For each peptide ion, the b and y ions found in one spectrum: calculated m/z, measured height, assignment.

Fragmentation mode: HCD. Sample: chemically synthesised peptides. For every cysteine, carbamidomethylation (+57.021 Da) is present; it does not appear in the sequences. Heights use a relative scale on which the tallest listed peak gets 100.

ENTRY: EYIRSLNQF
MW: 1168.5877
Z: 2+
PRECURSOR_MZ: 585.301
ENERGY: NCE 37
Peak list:
1. 166.09/72 [y1]
2. 293.11/24 [b2]
3. 294.14/7 [y2]
4. 562.30/24 [b4]
5. 649.33/27 [b5]
6. 762.41/32 [b6]
7. 764.40/30 [y6]
8. 876.46/100 [b7]
9. 877.49/71 [y7]
10. 1004.52/18 [b8]
11. 1040.55/5 [y8]

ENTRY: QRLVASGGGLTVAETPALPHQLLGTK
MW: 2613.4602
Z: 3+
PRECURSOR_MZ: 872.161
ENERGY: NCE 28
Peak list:
1. 147.11/16 [y1]
2. 305.18/14 [y3]
3. 447.26/16 [y8^2+]
4. 470.27/11 [b10^2+]
5. 497.32/13 [b4]
6. 520.80/29 [b11^2+]
7. 570.33/14 [b12^2+]
8. 587.85/37 [y11^2+]
9. 605.85/13 [b13^2+]
10. 638.37/13 [y12^2+]
11. 659.41/9 [y6]
12. 670.37/9 [b14^2+]
13. 702.90/9 [y13^2+]
14. 712.41/8 [b7]
15. 769.42/8 [b16^2+]
16. 826.45/23 [b9]
17. 893.52/100 [y8]
18. 939.54/18 [b10]
19. 1024.06/14 [y21^2+]
20. 1040.58/26 [b11]
21. 1042.57/11 [b21^2+]
22. 1139.65/22 [b12]
23. 1174.69/98 [y11]
24. 1210.69/13 [b13]
25. 1275.74/16 [y12]
26. 1339.73/16 [b14]
27. 1404.78/16 [y13]
28. 1440.78/24 [b15]
29. 1475.82/23 [y14]

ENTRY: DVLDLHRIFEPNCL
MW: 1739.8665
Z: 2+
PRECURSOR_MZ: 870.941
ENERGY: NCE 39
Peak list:
1. 132.10/7 [y1]
2. 215.10/100 [b2]
3. 292.13/71 [y2]
4. 328.19/22 [b3]
5. 406.18/15 [y3]
6. 425.23/16 [b7^2+]
7. 443.21/34 [b4]
8. 481.77/7 [b8^2+]
9. 503.23/37 [y4]
10. 555.31/4 [b9^2+]
11. 556.30/6 [b5]
12. 619.83/7 [b10^2+]
13. 693.36/13 [b6]
14. 725.38/2 [b12^2+]
15. 849.46/32 [b7]
16. 962.54/9 [b8]
17. 1048.52/12 [y8]
18. 1109.61/9 [b9]
19. 1185.58/15 [y9]
20. 1238.65/23 [b10]
21. 1298.67/7 [y10]
22. 1413.69/4 [y11]
23. 1449.75/2 [b12]

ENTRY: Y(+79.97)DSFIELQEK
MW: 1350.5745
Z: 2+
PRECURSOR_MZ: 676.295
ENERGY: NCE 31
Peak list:
1. 147.11/23 [y1]
2. 276.16/18 [y2]
3. 359.06/47 [b2]
4. 404.21/20 [y3]
5. 446.10/37 [b3]
6. 517.30/53 [y4]
7. 593.16/5 [b4]
8. 646.34/95 [y5]
9. 706.25/4 [b5]
10. 759.42/100 [y6]
11. 906.49/39 [y7]
12. 993.53/56 [y8]
13. 1108.55/10 [y9]

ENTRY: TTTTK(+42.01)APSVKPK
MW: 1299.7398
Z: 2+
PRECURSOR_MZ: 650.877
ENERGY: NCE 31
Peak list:
1. 147.11/5 [y1]
2. 203.10/24 [b2]
3. 244.17/44 [y2]
4. 304.15/2 [b3]
5. 372.26/20 [y3]
6. 405.20/2 [b4]
7. 448.78/10 [y8^2+]
8. 471.33/2 [y4]
9. 499.31/21 [y9^2+]
10. 549.83/37 [y10^2+]
11. 558.36/5 [y5]
12. 575.30/5 [b5]
13. 600.35/9 [y11^2+]
14. 646.34/7 [b6]
15. 655.41/100 [y6]
16. 726.45/74 [y7]
17. 896.56/40 [y8]
18. 997.60/34 [y9]
19. 1098.65/34 [y10]

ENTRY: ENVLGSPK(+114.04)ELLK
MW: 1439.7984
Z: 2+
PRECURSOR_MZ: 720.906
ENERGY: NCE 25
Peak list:
1. 147.11/7 [y1]
2. 244.09/32 [b2]
3. 260.20/4 [y2]
4. 343.16/56 [b3]
5. 373.28/3 [y3]
6. 421.26/2 [y6^2+]
7. 456.25/11 [b4]
8. 493.29/2 [y8^2+]
9. 502.32/3 [y4]
10. 513.27/3 [b5]
11. 549.83/9 [y9^2+]
12. 599.36/11 [y10^2+]
13. 600.30/5 [b6]
14. 656.39/3 [y11^2+]
15. 841.51/43 [y6]
16. 928.55/20 [y7]
17. 985.57/100 [y8]
18. 1068.53/1 [b9]
19. 1098.65/52 [y9]
20. 1181.62/2 [b10]
21. 1197.72/6 [y10]
22. 1294.70/3 [b11]

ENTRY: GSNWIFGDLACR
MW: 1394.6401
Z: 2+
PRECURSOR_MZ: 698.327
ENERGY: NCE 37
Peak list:
1. 145.06/3 [b2]
2. 175.12/10 [y1]
3. 259.10/14 [b3]
4. 335.15/5 [y2]
5. 406.19/7 [y3]
6. 445.18/8 [b4]
7. 519.27/43 [y4]
8. 634.30/5 [y5]
9. 691.32/31 [y6]
10. 838.39/100 [y7]
11. 951.47/40 [y8]
12. 1137.55/7 [y9]

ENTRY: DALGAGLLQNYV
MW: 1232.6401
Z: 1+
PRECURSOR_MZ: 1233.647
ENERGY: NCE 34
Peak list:
1. 187.07/5 [b2]
2. 281.15/11 [y2]
3. 300.16/12 [b3]
4. 357.18/31 [b4]
5. 395.19/10 [y3]
6. 428.21/25 [b5]
7. 485.24/94 [b6]
8. 523.25/12 [y4]
9. 598.32/100 [b7]
10. 636.34/8 [y5]
11. 711.40/28 [b8]
12. 749.42/1 [y6]
13. 839.46/7 [b9]
14. 934.50/2 [y9]
15. 953.51/6 [b10]
16. 1047.58/2 [y10]
17. 1116.57/7 [b11]

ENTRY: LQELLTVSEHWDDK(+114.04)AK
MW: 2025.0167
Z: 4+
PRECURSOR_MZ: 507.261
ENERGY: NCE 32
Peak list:
1. 147.11/23 [y1]
2. 218.15/8 [y2]
3. 242.15/37 [b2]
4. 371.19/61 [b3]
5. 438.71/3 [y6^2+]
6. 460.29/13 [y3]
7. 484.28/37 [b4]
8. 507.24/69 [y7^2+]
9. 571.76/9 [y8^2+]
10. 575.31/12 [y4]
11. 597.36/9 [b5]
12. 615.28/100 [y9^2+]
13. 627.31/6 [b15^3+]
14. 638.32/7 [y15^3+]
15. 664.82/48 [y10^2+]
16. 690.34/26 [y5]
17. 698.41/4 [b6]
18. 715.34/38 [y11^2+]
19. 876.42/40 [y6]
20. 1013.48/12 [y7]
21. 1229.55/4 [y9]

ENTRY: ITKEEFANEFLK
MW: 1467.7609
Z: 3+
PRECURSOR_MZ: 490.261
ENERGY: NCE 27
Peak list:
1. 147.11/11 [y1]
2. 215.14/7 [b2]
3. 260.20/7 [y2]
4. 325.68/2 [y5^2+]
5. 361.20/7 [y6^2+]
6. 374.70/3 [b6^2+]
7. 407.27/9 [y3]
8. 410.22/1 [b7^2+]
9. 434.73/2 [y7^2+]
10. 472.28/2 [b4]
11. 531.76/2 [b9^2+]
12. 536.31/10 [y4]
13. 601.32/7 [b5]
14. 605.29/2 [b10^2+]
15. 627.82/28 [y10^2+]
16. 650.35/37 [y5]
17. 678.35/100 [y11^2+]
18. 721.39/26 [y6]
19. 748.39/9 [b6]
20. 819.42/3 [b7]
21. 868.46/8 [y7]
22. 997.50/7 [y8]
23. 1126.54/19 [y9]
24. 1209.58/2 [b10]

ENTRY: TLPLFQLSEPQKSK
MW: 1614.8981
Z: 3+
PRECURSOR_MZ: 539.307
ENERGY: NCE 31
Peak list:
1. 147.11/10 [y1]
2. 215.14/22 [b2]
3. 234.14/6 [y2]
4. 294.18/9 [y5^2+]
5. 362.24/4 [y3]
6. 402.22/1 [y7^2+]
7. 490.30/1 [y4]
8. 522.79/2 [y9^2+]
9. 587.35/25 [y5]
10. 596.32/23 [y10^2+]
11. 652.86/10 [y11^2+]
12. 701.39/100 [y12^2+]
13. 716.39/5 [y6]
14. 803.43/17 [y7]
15. 916.51/10 [y8]
16. 1044.57/6 [y9]
17. 1191.64/9 [y10]

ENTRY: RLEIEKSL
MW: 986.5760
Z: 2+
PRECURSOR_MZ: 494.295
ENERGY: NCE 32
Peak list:
1. 132.10/22 [y1]
2. 219.13/50 [y2]
3. 270.19/3 [b2]
4. 347.23/10 [y3]
5. 399.24/31 [b3]
6. 428.75/63 [b7^2+]
7. 476.27/3 [y4]
8. 512.32/34 [b4]
9. 641.36/100 [b5]
10. 769.46/69 [b6]
11. 856.49/4 [b7]